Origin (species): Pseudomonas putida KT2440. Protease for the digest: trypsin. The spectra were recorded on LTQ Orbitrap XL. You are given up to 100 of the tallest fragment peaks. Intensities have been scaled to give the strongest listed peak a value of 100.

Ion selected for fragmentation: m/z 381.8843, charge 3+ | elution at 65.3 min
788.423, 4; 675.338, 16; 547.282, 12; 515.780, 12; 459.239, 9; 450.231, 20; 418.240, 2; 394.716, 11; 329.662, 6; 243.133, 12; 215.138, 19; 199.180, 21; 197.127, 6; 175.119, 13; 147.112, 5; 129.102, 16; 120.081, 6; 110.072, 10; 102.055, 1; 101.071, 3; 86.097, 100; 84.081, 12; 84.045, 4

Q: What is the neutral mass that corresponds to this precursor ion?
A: Applying (m/z − 1.00728) × 3 yields 1142.631 Da.

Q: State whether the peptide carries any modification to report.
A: No modifications to list.

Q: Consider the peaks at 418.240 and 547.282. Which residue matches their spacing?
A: gap=129.042; residue=glutamate (E); residue mass=129.043

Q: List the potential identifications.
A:
1. LLEIQEKDR, 99%

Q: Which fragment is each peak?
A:
175.119	y1
418.240	y3
547.282	y4
675.338	y5
788.423	y6
394.716	y6++
459.239	y7++
515.780	y8++
329.662	y5-NH3++
450.231	y7-H2O++
199.180	a2
215.138	int(LE-CO)
243.133	int(LE)
84.045	immonium E-H2O
84.081	immonium K-NH3
86.097	immonium L/I
101.071	immonium Q
102.055	immonium E